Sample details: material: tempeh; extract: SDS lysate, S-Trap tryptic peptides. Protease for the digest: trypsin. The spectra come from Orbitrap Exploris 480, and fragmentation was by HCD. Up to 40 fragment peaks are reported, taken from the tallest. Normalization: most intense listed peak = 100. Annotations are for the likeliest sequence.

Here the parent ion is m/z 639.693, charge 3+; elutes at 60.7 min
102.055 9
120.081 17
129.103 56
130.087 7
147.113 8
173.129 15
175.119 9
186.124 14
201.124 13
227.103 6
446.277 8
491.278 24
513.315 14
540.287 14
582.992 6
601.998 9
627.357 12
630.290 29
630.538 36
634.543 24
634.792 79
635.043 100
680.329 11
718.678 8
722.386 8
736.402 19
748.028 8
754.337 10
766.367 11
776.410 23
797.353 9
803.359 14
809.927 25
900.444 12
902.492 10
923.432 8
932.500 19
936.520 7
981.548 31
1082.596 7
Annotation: 175.119 [y1 +R], 513.315 [y4 +PQL], 627.357 [y5 +N], 981.548 [y8 +PEK], 491.278 [y8^2+], 1082.596 [y9 +T], 736.402 [y12^2+ +FEI], 809.927 [y13^2+ +F], 582.992 [y14^3+ +K], 902.492 [y15^2+ +G], 601.998 [y15^3+], 446.277 [b4], 722.386 [b6 +FE], 936.520 [b8 +IT], 102.055 [immonium E], 120.081 [immonium F]
First choice: LGKFFEITPEKNPQLR [0.99]
Molecular formula: C89H141N23O24
Bonds covered: 10 of 15
Precursor neutral mass: 1916.057 Da
Order taken from the database: F5-E6, P9-K11, P13-L15